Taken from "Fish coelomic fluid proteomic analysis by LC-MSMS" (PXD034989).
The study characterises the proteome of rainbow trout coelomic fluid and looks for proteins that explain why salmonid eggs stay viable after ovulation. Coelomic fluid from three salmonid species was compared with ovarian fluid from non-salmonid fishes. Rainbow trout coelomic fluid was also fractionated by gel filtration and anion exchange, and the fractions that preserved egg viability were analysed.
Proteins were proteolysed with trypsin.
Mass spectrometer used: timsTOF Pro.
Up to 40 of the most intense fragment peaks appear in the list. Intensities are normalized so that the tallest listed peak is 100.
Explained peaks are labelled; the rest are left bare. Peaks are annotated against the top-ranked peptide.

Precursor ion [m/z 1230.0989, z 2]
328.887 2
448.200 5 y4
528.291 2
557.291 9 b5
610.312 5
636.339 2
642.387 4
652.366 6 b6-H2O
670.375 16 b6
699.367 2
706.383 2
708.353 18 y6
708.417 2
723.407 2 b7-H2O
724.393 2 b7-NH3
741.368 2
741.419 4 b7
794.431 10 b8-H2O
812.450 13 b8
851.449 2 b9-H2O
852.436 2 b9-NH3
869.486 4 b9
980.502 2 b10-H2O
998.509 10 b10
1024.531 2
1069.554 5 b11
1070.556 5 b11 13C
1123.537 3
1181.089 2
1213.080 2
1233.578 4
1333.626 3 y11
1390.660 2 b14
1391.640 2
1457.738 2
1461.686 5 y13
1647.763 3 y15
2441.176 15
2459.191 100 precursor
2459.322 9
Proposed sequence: TLNDLIAAGEAGTYDFVFIDADK
Conf.: 0.99
Formula: C111H167N25O38
Calculated monoisotopic mass: 2458.1904 Da
Neutral mass: 2458.183 Da